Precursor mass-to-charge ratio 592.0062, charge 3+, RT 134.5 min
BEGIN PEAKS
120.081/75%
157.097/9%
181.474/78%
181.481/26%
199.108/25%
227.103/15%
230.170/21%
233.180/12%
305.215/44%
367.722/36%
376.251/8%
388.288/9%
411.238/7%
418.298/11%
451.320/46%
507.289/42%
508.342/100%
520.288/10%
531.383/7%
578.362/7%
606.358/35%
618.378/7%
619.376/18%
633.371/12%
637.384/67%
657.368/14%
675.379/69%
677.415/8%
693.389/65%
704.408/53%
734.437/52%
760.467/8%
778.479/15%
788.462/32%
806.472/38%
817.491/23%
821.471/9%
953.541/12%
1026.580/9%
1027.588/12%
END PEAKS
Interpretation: (tmtpro)-W(ox)VSIFSPEGK(tmtpro)
Estimated confidence: strong, 90%
Modified residues: a TMTpro tag on the N-terminus, oxidation on W1 and a TMTpro tag on K10
Formula: C71[13C]14H130N14[15N]4O22
Calculated monoisotopic mass: 1772.9958 Da
Share of listed intensity explained: 71%
Measured neutral mass: 1772.997 Da
Fragment assignments: 120.081 (imm F) | 199.108 (PE-CO internal) | 227.103 (PE internal) | 305.215 (whole tag) | 367.722 (y4 2+) | 411.238 (y5 2+) | 451.320 (y1) | 507.289 (b1) | 508.342 (y2) | 578.362 (a2) | 606.358 (b2) | 619.376 (y3-H2O) | 637.384 (y3) | 675.379 (b3-H2O) | 693.389 (b3) | 734.437 (y4) | 778.479 (a4) | 788.462 (b4-H2O) | 806.472 (b4) | 821.471 (y5) | 953.541 (b5)

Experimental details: Species in the dataset: Homo sapiens and Mus musculus. Experimental condition: run type: fraction series; material: hippocampus; tmt channels: wild type and Crbn knockout mice (4 each); fraction: 10. Digestion was done with trypsin. MS2 spectra: HCD, acquired on Orbitrap Eclipse.